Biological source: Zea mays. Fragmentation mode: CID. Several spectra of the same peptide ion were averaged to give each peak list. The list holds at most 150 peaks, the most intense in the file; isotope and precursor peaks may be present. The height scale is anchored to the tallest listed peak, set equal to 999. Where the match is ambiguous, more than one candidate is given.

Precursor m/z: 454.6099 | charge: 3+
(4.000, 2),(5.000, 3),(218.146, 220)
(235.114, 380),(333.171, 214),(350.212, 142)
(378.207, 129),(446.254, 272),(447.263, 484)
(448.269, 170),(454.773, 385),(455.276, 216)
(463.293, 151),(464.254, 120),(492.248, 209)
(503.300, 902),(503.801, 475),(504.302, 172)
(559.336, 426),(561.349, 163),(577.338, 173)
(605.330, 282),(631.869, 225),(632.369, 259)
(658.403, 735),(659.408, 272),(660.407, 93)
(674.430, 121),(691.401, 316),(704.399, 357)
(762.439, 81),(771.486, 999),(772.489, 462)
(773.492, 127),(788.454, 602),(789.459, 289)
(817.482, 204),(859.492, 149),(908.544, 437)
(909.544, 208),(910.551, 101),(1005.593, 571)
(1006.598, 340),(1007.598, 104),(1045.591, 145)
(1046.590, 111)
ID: VSGIPHLVILDAK
Confidence: 0.99
Chemical formula: C63H108N16O17
Calculated mass: 1360.8078 Da
Cleavages seen: 9 of 12
Fragment ions: y2 (218.146), y3 (333.171), y4 (446.254), y5 (559.336), y6 (658.403), y7 (771.486), y8 (908.544), y9 (1005.593), y9(2+) (503.300), y12(2+) (631.869), b7 (704.399), int(PH) (235.114), int(HLV) (350.212), int(PHLV) (447.263), int(HLVI) (463.293), int(PHLV) M+1 (448.269), y9(2+) M+1 (503.801), y9(2+) M+2 (504.302), y12(2+) M+1 (632.369), y6 M+1 (659.408), y6 M+2 (660.407), y7 M+1 (772.489), y7 M+2 (773.492), y8 M+1 (909.544), y8 M+2 (910.551), y9 M+1 (1006.598), y9 M+2 (1007.598)